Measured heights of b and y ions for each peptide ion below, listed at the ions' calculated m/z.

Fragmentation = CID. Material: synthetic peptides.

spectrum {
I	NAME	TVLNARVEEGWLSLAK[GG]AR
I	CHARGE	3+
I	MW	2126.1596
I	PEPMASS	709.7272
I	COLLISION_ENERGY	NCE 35
"m/z","Abundance","ion"
"201.1234","10","b2"
"244.6506","10","y3^2+"
"246.1561","70","y2"
"280.1692","10","y4^2+"
"314.2074","40","b3"
"336.7112","30","y5^2+"
"380.2272","70","y6^2+"
"428.2504","30","b4"
"436.7693","100","y7^2+"
"442.2534","20","b8^2+"
"488.2939","509","y3"
"499.2875","30","b5"
"506.7747","10","b9^2+"
"529.8089","50","y8^2+"
"535.2855","30","b10^2+"
"558.3196","90","y9^2+"
"559.3311","969","y4"
"622.8409","60","y10^2+"
"628.3251","559","b11^2+"
"655.3886","70","b6"
"672.4152","480","y5"
"684.8671","480","b12^2+"
"687.3622","90","y11^2+"
"728.3832","160","b13^2+"
"736.8964","10","y12^2+"
"754.4570","90","b7"
"759.4471","999","y6"
"784.9252","40","b14^2+"
"814.9470","40","y13^2+"
"820.4437","150","b15^2+"
"850.4656","110","y14^2+"
"872.5312","320","y7"
"883.4996","80","b8"
"907.4870","140","y15^2+"
"941.5127","120","b16^2+"
"964.0291","549","y16^2+"
"977.0312","40","b17^2+"
"1012.5422","110","b9"
"1013.5632","50","y17^2+"
"1058.6106","20","y8"
"1069.5636","130","b10"
"1115.6320","20","y9"
"1244.6746","10","y10"
"1255.6429","130","b11"
"1368.7271","60","b12"
"1455.7590","30","b13"
"1568.8431","20","b14"
"1639.8802","10","b15"
}

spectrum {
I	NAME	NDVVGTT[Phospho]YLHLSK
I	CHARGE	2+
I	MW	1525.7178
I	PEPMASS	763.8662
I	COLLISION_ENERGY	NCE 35
"m/z","Abundance","ion"
"230.0771","100","b2"
"234.1448","80","y2"
"329.1456","829","b3"
"347.2289","120","y3"
"428.2140","230","b4"
"471.2282","40","y7^2+"
"484.2878","270","y4"
"485.2354","180","b5"
"521.7521","250","y8^2+"
"586.2831","60","b6"
"590.7554","140","b10^2+"
"597.3719","220","y5"
"599.7970","180","y10^2+"
"647.2974","80","b11^2+"
"649.3312","500","y11^2+"
"690.8134","100","b12^2+"
"706.8447","599","y12^2+"
"767.2971","20","b7"
"930.3605","60","b8"
"941.4492","100","y7"
"1042.4969","120","y8"
"1043.4445","60","b9"
"1099.5183","999","y9"
"1180.5034","190","b10"
"1198.5868","529","y10"
"1293.5875","110","b11"
"1297.6552","40","y11"
"1380.6195","100","b12"
}

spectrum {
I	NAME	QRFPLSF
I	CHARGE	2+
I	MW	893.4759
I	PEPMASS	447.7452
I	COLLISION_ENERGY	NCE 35
"m/z","Abundance","ion"
"166.0863","639","y1"
"253.1183","909","y2"
"265.1477","20","b4^2+"
"285.1670","100","b2"
"321.6897","50","b5^2+"
"365.2057","420","b6^2+"
"366.2024","180","y3"
"383.7159","20","y6^2+"
"432.2354","180","b3"
"463.2551","120","y4"
"529.2881","20","b4"
"610.3235","130","y5"
"642.3722","999","b5"
"729.4042","779","b6"
"766.4246","10","y6"
}

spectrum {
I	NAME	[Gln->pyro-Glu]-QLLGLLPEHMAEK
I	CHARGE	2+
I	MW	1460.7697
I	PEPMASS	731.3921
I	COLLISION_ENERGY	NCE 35
"m/z","Abundance","ion"
"338.2074","130","b3"
"347.1925","10","y3"
"395.2289","350","b4"
"421.1973","30","y7^2+"
"478.2330","50","y4"
"508.3130","350","b5"
"534.2813","10","y9^2+"
"562.7921","70","y10^2+"
"615.2919","50","y5"
"619.3341","70","y11^2+"
"621.3970","50","b6"
"744.3345","10","y6"
"841.3873","999","y7"
"954.4713","320","y8"
"984.5513","20","b9"
"1067.5554","20","y9"
"1115.5918","20","b10"
"1124.5769","20","y10"
"1186.6289","20","b11"
"1315.6715","30","b12"
}

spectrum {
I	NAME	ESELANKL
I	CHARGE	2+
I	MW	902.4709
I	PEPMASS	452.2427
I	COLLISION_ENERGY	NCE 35
"m/z","Abundance","ion"
"132.1019","110","y1"
"217.0819","27","b2"
"260.1969","329","y2"
"344.2054","41","y6^2+"
"346.1245","41","b3"
"374.2398","780","y3"
"386.6954","178","b7^2+"
"387.7214","68","y7^2+"
"445.2769","999","y4"
"530.2457","27","b5"
"558.3610","274","y5"
"644.2886","27","b6"
"687.4036","82","y6"
"772.3835","219","b7"
"774.4356","27","y7"
}

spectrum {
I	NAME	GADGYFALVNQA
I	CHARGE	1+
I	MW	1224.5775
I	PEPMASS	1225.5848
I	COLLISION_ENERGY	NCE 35
"m/z","Abundance","ion"
"431.2249","10","y4"
"544.3090","50","y5"
"615.3461","40","y6"
"682.2831","50","b7"
"762.4145","120","y7"
"795.3672","480","b8"
"894.4356","999","b9"
"925.4778","80","y8"
"982.4993","40","y9"
"1008.4785","310","b10"
"1097.5262","30","y10"
"1136.5371","989","b11"
"1168.5634","40","y11"
}

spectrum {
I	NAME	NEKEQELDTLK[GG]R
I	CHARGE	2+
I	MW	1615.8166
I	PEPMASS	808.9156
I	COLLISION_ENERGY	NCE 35
"m/z","Abundance","ion"
"244.0928","10","b2"
"372.1878","50","b3"
"417.2568","120","y2"
"436.2114","10","b7^2+"
"494.7747","10","y7^2+"
"501.2303","170","b4"
"530.3409","100","y3"
"544.2487","10","b9^2+"
"558.8040","20","y8^2+"
"600.7908","30","b10^2+"
"623.3253","30","y9^2+"
"629.2889","80","b5"
"631.3886","669","y4"
"687.3728","999","y10^2+"
"721.8597","40","b11^2+"
"746.4155","410","y5"
"751.8941","350","y11^2+"
"758.3315","160","b6"
"859.4996","410","y6"
"871.4156","100","b7"
"986.4425","300","b8"
"988.5422","370","y7"
"1087.4902","30","b9"
"1116.6007","430","y8"
"1200.5742","60","b10"
"1245.6433","500","y9"
"1373.7383","40","y10"
"1442.7122","90","b11"
}

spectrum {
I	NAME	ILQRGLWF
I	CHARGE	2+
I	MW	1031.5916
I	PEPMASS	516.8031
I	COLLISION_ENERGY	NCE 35
"m/z","Abundance","ion"
"166.0863","150","y1"
"227.1754","140","b2"
"352.1656","430","y2"
"355.2340","40","b3"
"403.7190","70","y6^2+"
"434.2636","999","b7^2+"
"460.2610","70","y7^2+"
"465.2496","30","y3"
"511.3351","50","b4"
"568.3566","50","b5"
"678.3722","120","y5"
"681.4406","919","b6"
"806.4308","619","y6"
"867.5200","639","b7"
"919.5148","60","y7"
}

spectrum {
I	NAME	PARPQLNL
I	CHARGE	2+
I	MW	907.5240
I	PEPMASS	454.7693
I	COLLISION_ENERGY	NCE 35
"m/z","Abundance","ion"
"169.0972","20","b2"
"211.6292","20","b4^2+"
"246.1448","110","y2"
"275.6584","20","b5^2+"
"325.1983","200","b3"
"332.2005","110","b6^2+"
"359.2289","30","y3"
"389.2219","999","b7^2+"
"550.3096","130","b5"
"584.3402","160","y5"
"663.3937","340","b6"
"740.4413","50","y6"
"777.4366","110","b7"
"811.4785","30","y7"
}

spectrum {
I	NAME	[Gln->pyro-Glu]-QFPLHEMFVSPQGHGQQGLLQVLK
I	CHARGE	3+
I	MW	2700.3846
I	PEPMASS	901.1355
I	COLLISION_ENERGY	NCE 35
"m/z","Abundance","ion"
"260.1969","30","y2"
"356.1605","60","b3"
"357.2496","20","y6^2+"
"359.2653","80","y3"
"368.1767","10","b6^2+"
"469.2445","60","b4"
"487.3239","90","y4"
"507.2311","40","b8^2+"
"542.3297","10","y10^2+"
"556.7653","30","b9^2+"
"600.4079","170","y5"
"606.3035","370","b5"
"610.8591","160","y11^2+"
"639.3699","140","y12^2+"
"703.3992","40","y13^2+"
"713.4920","60","y6"
"735.3461","599","b6"
"741.3477","50","b13^2+"
"751.9255","969","y14^2+"
"770.5134","200","y7"
"795.4415","999","y15^2+"
"809.8772","320","b14^2+"
"838.3879","200","b15^2+"
"844.9758","340","y16^2+"
"866.3865","350","b7"
"902.4172","10","b16^2+"
"918.5099","370","y17^2+"
"966.4465","220","b17^2+"
"984.0302","969","y18^2+"
"994.9572","330","b18^2+"
"1013.4550","440","b8"
"1026.6306","90","y9"
"1048.5515","909","y19^2+"
"1051.4993","679","b19^2+"
"1083.6521","569","y10"
"1108.0413","470","b20^2+"
"1112.5233","539","b9"
"1117.0809","280","y20^2+"
"1172.0706","749","b21^2+"
"1173.6230","470","y21^2+"
"1199.5554","260","b10"
"1220.7109","80","y11"
"1222.1494","579","y22^2+"
"1277.7324","240","y12"
"1296.6082","10","b11"
"1405.7910","10","y13"
"1424.6667","90","b12"
"1481.6882","90","b13"
"1502.8438","60","y14"
"1589.8759","40","y15"
"1618.7471","20","b14"
"1803.8271","10","b16"
}

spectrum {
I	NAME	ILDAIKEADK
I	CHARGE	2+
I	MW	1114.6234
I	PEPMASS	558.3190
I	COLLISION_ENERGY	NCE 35
"m/z","Abundance","ion"
"227.1754","160","b2"
"262.1397","30","y2"
"333.1768","120","y3"
"342.2024","150","b3"
"387.7214","70","y7^2+"
"413.2395","180","b4"
"445.2349","679","y8^2+"
"462.2195","130","y4"
"485.2662","10","b9^2+"
"501.7769","589","y9^2+"
"526.3235","170","b5"
"590.3144","310","y5"
"654.4185","10","b6"
"703.3985","200","y6"
"774.4356","290","y7"
"783.4611","120","b7"
"854.4982","50","b8"
"889.4625","999","y8"
"969.5251","240","b9"
"1002.5466","80","y9"
}

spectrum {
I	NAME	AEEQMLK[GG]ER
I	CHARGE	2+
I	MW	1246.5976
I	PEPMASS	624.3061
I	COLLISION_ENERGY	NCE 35
"m/z","Abundance","ion"
"175.1190","10","y1"
"201.0870","100","b2"
"304.1616","380","y2"
"330.1296","100","b3"
"395.7156","30","y5^2+"
"458.1881","160","b4"
"459.7449","40","y6^2+"
"524.2662","360","y7^2+"
"546.2994","999","y3"
"589.2286","350","b5"
"659.3835","879","y4"
"702.3127","280","b6"
"790.4240","629","y5"
"918.4825","300","y6"
"944.4506","230","b7"
"1047.5251","150","y7"
"1073.4932","120","b8"
}

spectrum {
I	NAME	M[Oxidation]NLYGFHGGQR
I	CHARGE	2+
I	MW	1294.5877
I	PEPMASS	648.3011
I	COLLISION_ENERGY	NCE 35
"m/z","Abundance","ion"
"262.0856","210","b2"
"303.1775","20","y2"
"360.1990","60","y3"
"375.1697","549","b3"
"379.6883","30","y7^2+"
"417.2205","490","y4"
"461.2199","90","y8^2+"
"517.7620","220","y9^2+"
"538.2330","140","b4"
"554.2794","490","y5"
"561.2453","20","b10^2+"
"574.7834","70","y10^2+"
"595.2545","80","b5"
"701.3478","160","y6"
"742.3229","60","b6"
"758.3693","959","y7"
"879.3818","280","b7"
"921.4326","999","y8"
"936.4033","50","b8"
"993.4247","10","b9"
"1034.5166","170","y9"
"1121.4833","130","b10"
"1148.5596","30","y10"
}

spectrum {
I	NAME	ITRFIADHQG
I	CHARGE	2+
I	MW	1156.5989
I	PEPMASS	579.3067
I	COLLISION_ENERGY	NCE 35
"m/z","Abundance","ion"
"204.0979","50","y2"
"341.1568","90","y3"
"371.2401","20","b3"
"456.1837","60","y4"
"472.2408","20","y8^2+"
"477.7614","270","b8^2+"
"518.3085","30","b4"
"522.7647","30","y9^2+"
"527.2208","60","y5"
"541.7907","999","b9^2+"
"631.3926","90","b5"
"640.3049","10","y6"
"702.4297","80","b6"
"787.3734","30","y7"
"817.4567","300","b7"
"954.5156","350","b8"
}